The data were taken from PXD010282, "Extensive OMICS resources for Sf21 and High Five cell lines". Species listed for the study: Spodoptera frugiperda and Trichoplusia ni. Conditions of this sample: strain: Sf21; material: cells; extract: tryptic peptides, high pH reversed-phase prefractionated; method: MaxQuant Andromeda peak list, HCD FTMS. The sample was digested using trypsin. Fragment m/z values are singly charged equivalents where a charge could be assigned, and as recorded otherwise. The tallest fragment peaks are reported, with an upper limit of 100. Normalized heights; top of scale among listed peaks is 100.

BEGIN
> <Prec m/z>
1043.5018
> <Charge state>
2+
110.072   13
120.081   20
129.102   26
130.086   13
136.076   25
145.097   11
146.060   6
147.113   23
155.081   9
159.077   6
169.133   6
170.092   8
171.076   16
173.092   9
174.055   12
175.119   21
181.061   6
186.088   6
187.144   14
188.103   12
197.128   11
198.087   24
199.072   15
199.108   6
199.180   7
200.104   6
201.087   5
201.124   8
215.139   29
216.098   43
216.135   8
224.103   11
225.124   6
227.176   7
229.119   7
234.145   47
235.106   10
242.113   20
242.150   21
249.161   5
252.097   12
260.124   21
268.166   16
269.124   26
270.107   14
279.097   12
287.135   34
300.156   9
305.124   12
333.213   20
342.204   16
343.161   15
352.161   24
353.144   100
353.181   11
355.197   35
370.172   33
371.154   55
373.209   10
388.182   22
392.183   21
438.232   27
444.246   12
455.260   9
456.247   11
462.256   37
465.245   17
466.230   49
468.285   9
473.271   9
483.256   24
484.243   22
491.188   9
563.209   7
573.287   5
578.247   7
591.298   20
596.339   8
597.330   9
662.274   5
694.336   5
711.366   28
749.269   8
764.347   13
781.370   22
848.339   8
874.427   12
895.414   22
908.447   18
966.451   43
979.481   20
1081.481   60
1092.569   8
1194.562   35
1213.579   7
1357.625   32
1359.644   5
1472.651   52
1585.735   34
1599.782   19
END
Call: QSATLLDYIDANW[Trp->Kynurenin]EEVSK, highly likely
Mods: oxidation to kynurenine on W13 | Molecular formula: C91H140N22O34 | Error: -0.6 ppm | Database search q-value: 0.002 | Observed mass: 2084.989 Da | Order not fixed by the main ion series: Q1-S2
Interpreted peaks: [(129.102, "y1-H2O"), (130.086, "y1-NH3"), (136.076, "imm(Y)"), (145.097, "internal-AT-CO"), (147.113, "y1"), (155.081, "internal-AT-H2O"), (159.077, "internal-SA"), (173.092, "internal-AT"), (186.088, "internal-AN"), (187.144, "internal-TL-CO"), (188.103, "a2"), (197.128, "internal-TL-H2O"), (198.087, "b2-H2O"), (199.072, "b2-NH3"), (199.180, "internal-LL-CO"), (201.124, "internal-LD-CO"), (215.139, "internal-TL"), (216.098, "b2"), (216.135, "y2-H2O"), (227.176, "internal-LL"), (229.119, "internal-LD"), (234.145, "y2"), (242.113, "internal-SAT-H2O"), (260.124, "internal-SAT"), (269.124, "b3-H2O"), (270.107, "b3-NH3"), (279.097, "internal-DY"), (287.135, "b3"), (300.156, "internal-IDA"), (305.124, "internal-NW[Trp->Kynurenin]"), (333.213, "y3"), (342.204, "internal-LLD"), (370.172, "b4-H2O"), (371.154, "b4-NH3"), (373.209, "internal-SATL"), (388.182, "b4"), (392.183, "internal-LDY"), (444.246, "y4-H2O"), (462.256, "y4"), (483.256, "b5-H2O"), (484.243, "b5-NH3"), (491.188, "internal-DANW[Trp->Kynurenin]"), (563.209, "internal-NW[Trp->Kynurenin]EE"), (573.287, "y5-H2O"), (591.298, "y5"), (596.339, "b6-H2O"), (597.330, "b6-NH3"), (711.366, "b7-H2O"), (764.347, "y6-NH3"), (781.370, "y6"), (874.427, "b8-H2O"), (895.414, "y7"), (966.451, "y8"), (1081.481, "y9"), (1194.562, "y10"), (1357.625, "y11"), (1472.651, "y12"), (1585.735, "y13")]